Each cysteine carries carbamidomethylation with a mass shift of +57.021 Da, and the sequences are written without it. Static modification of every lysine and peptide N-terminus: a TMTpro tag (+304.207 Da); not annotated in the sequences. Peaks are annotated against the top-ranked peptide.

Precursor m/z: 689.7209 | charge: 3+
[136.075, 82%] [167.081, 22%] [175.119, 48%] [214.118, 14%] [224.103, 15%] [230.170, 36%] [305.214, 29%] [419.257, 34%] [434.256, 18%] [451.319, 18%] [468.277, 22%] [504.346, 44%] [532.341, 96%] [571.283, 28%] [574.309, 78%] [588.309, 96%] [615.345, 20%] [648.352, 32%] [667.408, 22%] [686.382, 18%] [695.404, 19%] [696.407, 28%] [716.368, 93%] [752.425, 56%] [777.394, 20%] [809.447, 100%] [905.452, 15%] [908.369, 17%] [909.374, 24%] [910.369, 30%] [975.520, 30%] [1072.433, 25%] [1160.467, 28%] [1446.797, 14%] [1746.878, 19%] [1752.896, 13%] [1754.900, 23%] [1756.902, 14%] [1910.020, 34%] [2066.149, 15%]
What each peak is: y(4) at 574.309 | y(1) at 175.119 | tag ion at 305.214 | y(9) at 1446.797
Peptide call: TNTPVKEDWNVR 0.90
Modified residues: only the fixed ones
Elemental formula: C79[13C]14H149N21[15N]4O27
Monoisotopic mass: 2066.1406 Da
Error: +0.1 ppm
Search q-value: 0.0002
Protein: General transcription factor II-I (Gtf2i, Q9ESZ8)
Location: 556-567
Stretches of unproven order: T1-T3, P4-D8, W9-V11

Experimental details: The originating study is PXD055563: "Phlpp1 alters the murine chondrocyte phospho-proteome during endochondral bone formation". The biological source of the sample is Mus musculus. Sample conditions: material: chondrocytes; extract: total protein (unenriched); fraction: 05. Proteolysis: trypsin. Note that the instrument was Orbitrap Fusion Lumos.